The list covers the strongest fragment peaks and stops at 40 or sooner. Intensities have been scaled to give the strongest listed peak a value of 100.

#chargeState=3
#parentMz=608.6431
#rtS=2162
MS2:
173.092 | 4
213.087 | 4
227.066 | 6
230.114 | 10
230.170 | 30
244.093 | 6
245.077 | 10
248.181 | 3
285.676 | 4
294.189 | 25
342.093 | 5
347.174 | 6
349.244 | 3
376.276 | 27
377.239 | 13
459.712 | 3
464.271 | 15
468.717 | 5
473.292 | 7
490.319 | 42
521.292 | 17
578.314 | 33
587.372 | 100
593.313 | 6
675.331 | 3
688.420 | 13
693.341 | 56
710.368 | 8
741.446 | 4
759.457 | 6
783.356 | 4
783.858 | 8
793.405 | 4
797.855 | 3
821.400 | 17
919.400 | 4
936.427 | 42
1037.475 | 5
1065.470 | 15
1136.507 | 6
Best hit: [TMT6plex]-FSGGDQDEATPNK[TMT6plex] (prob. 0.99)
Mods: a TMT 6/10/11-plex tag on the N-terminus and a TMT 6/10/11-plex tag on K13
Theoretical neutral mass: 1822.9103 Da
Matched intensity: 89%
Bonds covered: 12 of 12
From protein: Nopp140, isoform E (Nopp140, M9PFZ1)
Protein positions: 559-571
Species: Drosophila melanogaster
Neutral mass: 1822.907 Da
Labelled peaks: internal AT = 173.092 | internal DE-18 = 227.066 | intact tag = 230.170 | internal DQ = 244.093 | internal DE = 245.077 | y3-17^2 = 285.676 | y3^2 = 294.189 | a1 = 349.244 | y1 = 376.276 | b1 = 377.239 | b2 = 464.271 | y2-17 = 473.292 | y2 = 490.319 | b3 = 521.292 | b4 = 578.314 | y3 = 587.372 | b5-18 = 675.331 | y4 = 688.420 | b5 = 693.341 | y5-18 = 741.446 | y5 = 759.457 | a6 = 793.405 | b6 = 821.400 | b7-17 = 919.400 | b7 = 936.427 | a8 = 1037.475 | b8 = 1065.470 | b9 = 1136.507

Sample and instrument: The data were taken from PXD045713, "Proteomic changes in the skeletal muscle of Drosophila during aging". The sample is from Drosophila melanogaster. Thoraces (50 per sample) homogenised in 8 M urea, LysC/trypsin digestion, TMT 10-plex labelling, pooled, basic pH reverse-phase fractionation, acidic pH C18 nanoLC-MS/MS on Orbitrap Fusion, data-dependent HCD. Sample details: run type: fraction series; strain: w1118; material: thorax (skeletal muscle), male; mixed conditions: age 1 week and 8 weeks; fraction: 8. Protein digestion was performed with trypsin. For these measurements the instrument was Orbitrap Fusion and fragmentation was done by HCD.